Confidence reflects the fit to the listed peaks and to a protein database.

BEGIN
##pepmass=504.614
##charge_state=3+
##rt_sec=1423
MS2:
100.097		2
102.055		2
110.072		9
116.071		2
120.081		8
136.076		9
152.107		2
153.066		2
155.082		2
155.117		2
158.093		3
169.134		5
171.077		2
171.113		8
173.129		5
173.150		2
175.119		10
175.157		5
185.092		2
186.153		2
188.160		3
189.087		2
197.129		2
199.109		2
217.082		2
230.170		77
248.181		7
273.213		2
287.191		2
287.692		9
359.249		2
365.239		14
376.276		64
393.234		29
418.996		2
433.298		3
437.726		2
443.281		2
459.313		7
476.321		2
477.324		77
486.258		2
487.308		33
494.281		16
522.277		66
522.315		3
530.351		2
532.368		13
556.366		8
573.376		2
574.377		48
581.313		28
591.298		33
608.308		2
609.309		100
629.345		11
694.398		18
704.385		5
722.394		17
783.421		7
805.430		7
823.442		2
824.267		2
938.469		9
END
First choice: [+229.1629]-YESLTDPTK[+229.1629]
Match probability: 99%
Elemental formula: C62[13C]8H112N12[15N]2O22 | Calculated mass: 1510.8285 Da | Backbone bonds with an ion: 8 of 8 | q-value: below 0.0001 | Order not fixed by the main ion series: none
Matched peaks: [(102.055, "imm. E"), (136.076, "imm. Y"), (171.113, "internal PT-CO"), (189.087, "internal ES-CO"), (199.109, "internal PT"), (217.082, "internal ES"), (230.170, "cleaved tag"), (287.692, "y3++"), (359.249, "y1-NH3"), (365.239, "a1"), (376.276, "y1"), (393.234, "b1"), (459.313, "y2-H2O"), (477.324, "y2"), (494.281, "a2"), (522.277, "b2"), (556.366, "y3-H2O"), (574.377, "y3"), (581.313, "a3"), (591.298, "b3-H2O"), (609.309, "b3"), (694.398, "a4"), (704.385, "b4-H2O"), (722.394, "b4"), (805.430, "b5-H2O"), (823.442, "b5"), (938.469, "b6")]

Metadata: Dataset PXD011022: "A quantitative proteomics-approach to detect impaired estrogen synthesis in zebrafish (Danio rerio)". The sample analysed here came from Danio rerio. Protease: trypsin. The instrument used was Q Exactive.